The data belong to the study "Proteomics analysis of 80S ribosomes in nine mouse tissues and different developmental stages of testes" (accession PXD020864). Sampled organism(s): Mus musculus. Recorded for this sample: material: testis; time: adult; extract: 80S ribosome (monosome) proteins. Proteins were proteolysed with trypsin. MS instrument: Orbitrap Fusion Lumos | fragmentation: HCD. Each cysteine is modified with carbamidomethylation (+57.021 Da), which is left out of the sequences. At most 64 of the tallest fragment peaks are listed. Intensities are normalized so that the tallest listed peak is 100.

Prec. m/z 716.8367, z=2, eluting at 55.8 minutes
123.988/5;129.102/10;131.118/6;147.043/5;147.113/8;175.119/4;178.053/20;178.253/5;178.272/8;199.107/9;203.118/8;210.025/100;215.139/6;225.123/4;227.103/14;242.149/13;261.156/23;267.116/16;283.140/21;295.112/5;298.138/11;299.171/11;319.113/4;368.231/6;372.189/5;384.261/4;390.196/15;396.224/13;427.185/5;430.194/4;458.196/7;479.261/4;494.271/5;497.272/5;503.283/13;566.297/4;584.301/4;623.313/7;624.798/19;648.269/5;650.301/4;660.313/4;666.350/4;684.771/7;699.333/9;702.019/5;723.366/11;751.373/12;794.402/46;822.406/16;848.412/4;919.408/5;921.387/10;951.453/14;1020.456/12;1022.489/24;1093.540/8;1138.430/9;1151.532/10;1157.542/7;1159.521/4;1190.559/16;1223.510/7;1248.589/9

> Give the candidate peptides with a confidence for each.
1. [Acetyl]-AAPEAEAQETAFR [very strong, 99%]

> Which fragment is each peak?
y1 at 175.119, y4 at 494.271, y5 at 623.313, y6 at 751.373, y7 at 822.406, y8 at 951.453, y9 at 1022.489, y10 at 1151.532, y11 at 1248.589, y11++ at 624.798, y12++ at 660.313, b9-H2O at 921.387

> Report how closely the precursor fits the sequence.
Theoretical m/z = 716.8388, thus error = -2.9 ppm.

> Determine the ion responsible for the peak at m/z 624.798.
Ion: y11++. m/z: 624.798. Corresponds to the last 11 residues (PEAEAQETAFR), charge 2+.

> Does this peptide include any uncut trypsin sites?
Missed cleavages: none.